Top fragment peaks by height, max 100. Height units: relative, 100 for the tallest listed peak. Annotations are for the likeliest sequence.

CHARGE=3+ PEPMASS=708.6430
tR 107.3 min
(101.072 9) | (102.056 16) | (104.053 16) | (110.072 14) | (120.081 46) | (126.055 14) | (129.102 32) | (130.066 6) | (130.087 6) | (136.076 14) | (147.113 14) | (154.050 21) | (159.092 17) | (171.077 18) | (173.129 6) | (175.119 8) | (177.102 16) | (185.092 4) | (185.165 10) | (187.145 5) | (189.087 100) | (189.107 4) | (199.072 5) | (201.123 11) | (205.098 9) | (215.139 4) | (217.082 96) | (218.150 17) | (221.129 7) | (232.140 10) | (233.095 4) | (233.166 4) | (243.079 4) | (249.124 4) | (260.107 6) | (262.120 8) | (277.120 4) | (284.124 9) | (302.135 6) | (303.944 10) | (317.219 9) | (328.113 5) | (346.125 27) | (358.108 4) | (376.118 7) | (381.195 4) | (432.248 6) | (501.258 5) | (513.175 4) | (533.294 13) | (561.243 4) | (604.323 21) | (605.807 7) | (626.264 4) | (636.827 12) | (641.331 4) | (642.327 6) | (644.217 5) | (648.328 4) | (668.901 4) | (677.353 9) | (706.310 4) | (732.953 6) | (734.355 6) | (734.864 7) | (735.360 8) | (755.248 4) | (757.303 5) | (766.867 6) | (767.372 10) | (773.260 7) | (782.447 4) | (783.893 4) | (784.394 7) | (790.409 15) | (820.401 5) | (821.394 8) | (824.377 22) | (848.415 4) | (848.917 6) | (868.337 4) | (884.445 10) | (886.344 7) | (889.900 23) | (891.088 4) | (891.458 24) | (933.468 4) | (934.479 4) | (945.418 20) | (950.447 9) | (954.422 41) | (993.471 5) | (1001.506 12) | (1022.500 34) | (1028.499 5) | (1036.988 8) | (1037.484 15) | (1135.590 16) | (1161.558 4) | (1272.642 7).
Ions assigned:
147.113 → y1
218.150 → y2
317.219 → y3
432.248 → y4
533.294 → y5
790.409 → y7
891.458 → y8
1022.500 → y9
1135.590 → y10
1272.642 → y11
636.827 → y11^2+
766.867 → y13^2+
824.377 → y14^2+
889.900 → y15^2+
954.422 → y16^2+
217.082 → b2
346.125 → b3
129.102 → y1-18
130.087 → y1-17
201.123 → y2-17
945.418 → y16-18^2+
199.072 → b2-18
328.113 → b3-18
189.087 → a2
233.095 → int(MT)
358.108 → int(EMD-18)
376.118 → int(EMD)
513.175 → int(DMEH)
102.056 → imm. E
104.053 → imm. M
110.072 → imm. H
159.092 → imm. W
767.372 → y13^2+ M+1
Assignment: SEEMDMEHIMTWATDVAK (secure)
Elemental formula: C89H138N22O32S3; Mass error: +2.9 ppm; Cleavages seen: 14 of 17; Protein match: Mitogen-activated protein kinase kinase kinase 20 (Map3k20, Q9ESL4); Residues: 99-116; Organism: Mus musculus; Neutral mass: 2122.907 Da; Residues the ladder does not order: S1-E2, M6-E7, W12-A13

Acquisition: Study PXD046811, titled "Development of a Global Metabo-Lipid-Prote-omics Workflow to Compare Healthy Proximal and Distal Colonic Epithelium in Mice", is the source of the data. Sample species: Mus musculus. The proteins were cleaved with trypsin. For these measurements the instrument was Q Exactive HF-X and fragmentation was done by HCD.